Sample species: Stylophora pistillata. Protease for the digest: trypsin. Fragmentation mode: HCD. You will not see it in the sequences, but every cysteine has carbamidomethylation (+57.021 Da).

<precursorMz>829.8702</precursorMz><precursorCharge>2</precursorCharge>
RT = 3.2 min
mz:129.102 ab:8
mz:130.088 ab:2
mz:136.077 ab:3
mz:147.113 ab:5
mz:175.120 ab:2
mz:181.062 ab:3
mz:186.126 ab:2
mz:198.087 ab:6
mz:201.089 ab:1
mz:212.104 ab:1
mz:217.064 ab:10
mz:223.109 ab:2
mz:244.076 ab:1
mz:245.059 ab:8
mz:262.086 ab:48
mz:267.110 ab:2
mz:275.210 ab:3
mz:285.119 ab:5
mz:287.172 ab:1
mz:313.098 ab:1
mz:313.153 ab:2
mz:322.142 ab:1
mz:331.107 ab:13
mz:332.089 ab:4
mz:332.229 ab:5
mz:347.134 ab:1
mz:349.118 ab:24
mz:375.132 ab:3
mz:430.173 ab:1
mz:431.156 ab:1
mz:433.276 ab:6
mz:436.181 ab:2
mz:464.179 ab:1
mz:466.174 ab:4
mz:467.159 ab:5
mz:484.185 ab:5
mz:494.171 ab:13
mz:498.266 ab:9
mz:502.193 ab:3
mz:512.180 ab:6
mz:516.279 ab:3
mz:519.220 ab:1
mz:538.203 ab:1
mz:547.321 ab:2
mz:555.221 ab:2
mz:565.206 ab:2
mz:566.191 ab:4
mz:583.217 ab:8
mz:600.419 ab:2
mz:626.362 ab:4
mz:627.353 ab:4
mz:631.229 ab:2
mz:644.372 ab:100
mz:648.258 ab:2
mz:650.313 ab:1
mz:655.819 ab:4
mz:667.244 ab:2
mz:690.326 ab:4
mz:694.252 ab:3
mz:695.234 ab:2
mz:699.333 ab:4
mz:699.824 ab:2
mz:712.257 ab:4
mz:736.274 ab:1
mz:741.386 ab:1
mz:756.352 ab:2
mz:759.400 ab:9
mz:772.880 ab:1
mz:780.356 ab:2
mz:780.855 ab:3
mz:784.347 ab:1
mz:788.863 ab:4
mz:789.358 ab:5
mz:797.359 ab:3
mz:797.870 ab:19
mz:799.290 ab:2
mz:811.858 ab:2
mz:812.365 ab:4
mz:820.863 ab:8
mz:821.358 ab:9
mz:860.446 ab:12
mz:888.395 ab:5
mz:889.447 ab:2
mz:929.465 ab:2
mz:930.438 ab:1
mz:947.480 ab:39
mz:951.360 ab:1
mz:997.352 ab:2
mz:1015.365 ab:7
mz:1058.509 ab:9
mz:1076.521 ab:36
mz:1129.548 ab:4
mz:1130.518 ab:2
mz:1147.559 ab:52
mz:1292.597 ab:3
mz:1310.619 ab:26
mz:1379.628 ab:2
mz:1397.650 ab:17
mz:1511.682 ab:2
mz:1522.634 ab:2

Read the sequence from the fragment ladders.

Precursor: m/z 829.8702; charge: 2+; neutral mass: 1657.726 Da.

y fragments, read from the C-terminus, starting with one water and one proton (19.018):
y1 147.113: +128.095 = K
y2 275.210: +128.097 = K
y3 332.229: +57.019 = G
y4 433.276: +101.047 = T
y5 547.321: +114.045 = N
y6 644.372: +97.051 = P
y7 759.400: +115.028 = D
y8 860.446: +101.046 = T
y9 947.480: +87.034 = S
y10 1076.521: +129.041 = E
y11 1147.559: +71.038 = A
y12 1310.619: +163.060 = Y
y13 1397.650: +87.031 = S
y14 1511.682: +114.032 = N
From the end of the y ladder to the whole peptide (MH+): 147.05 = M(+15.99)

b fragments, read from the N-terminus, starting with one proton (1.007):
b2 262.086: +261.079 = a gap (could be C(+57.02) + T, or M(+15.99) + N, in either order)
b3 349.118: +87.032 = S
b4 512.180: +163.062 = Y
b5 583.217: +71.037 = A
b6 712.257: +129.040 = E
b7 799.290: +87.033 = S
b9 1015.365: +216.075 = a gap (could be D + T, or E + S, in either order)

The match is the peptide M[+15.9949]NSYAESTDPNTGKK. Its calculated mass is 1657.725 Da.

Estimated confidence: 0.99
Ions assigned:
ion	m/z
y6+	644.372
y11+	1147.559
b2+	262.086
y9+	947.480
y10+	1076.521
y12+	1310.619
b3+	349.118
prec-CH4SO++	797.870
y13+	1397.650
b4-H2O+	494.171
b3-H2O+	331.107
y8+	860.446
prec-NH3++	821.358
y7+	759.400
y10-H2O+	1058.509
int PNTGK	498.266
prec-H2O++	820.863
y1-H2O+	129.102
b5+	583.217
b2-NH3+	245.059
b9+	1015.365
y4+	433.276
b2-CH4SO+	198.087
b4+	512.180
y3+	332.229
y1+	147.113
a4+	484.185
b3-CH4SO+	285.119
b6+	712.257
y11-H2O+	1129.548
y6-H2O+	626.362
y12++	655.819
y13++	699.333
y13-H2O++	690.326
b3-NH3+	332.089
b5-NH3+	566.191
imm Y	136.077
y2+	275.210
b6-H2O+	694.252
y14+	1511.682
y1-NH3+	130.088
b6-CH4SO+	648.258
b6-NH3+	695.234
b9-H2O+	997.352
b5-H2O+	565.206
y14++	756.352
int PNT	313.153
y5+	547.321
a5+	555.221
int NSYA	436.181
y9-H2O+	929.465
b7+	799.290
b2-H2O+	244.076
int TGK	287.172
int PN	212.104
b5-CH4SO+	519.220
int AE	201.089
y7-H2O+	741.386
int SYA	322.142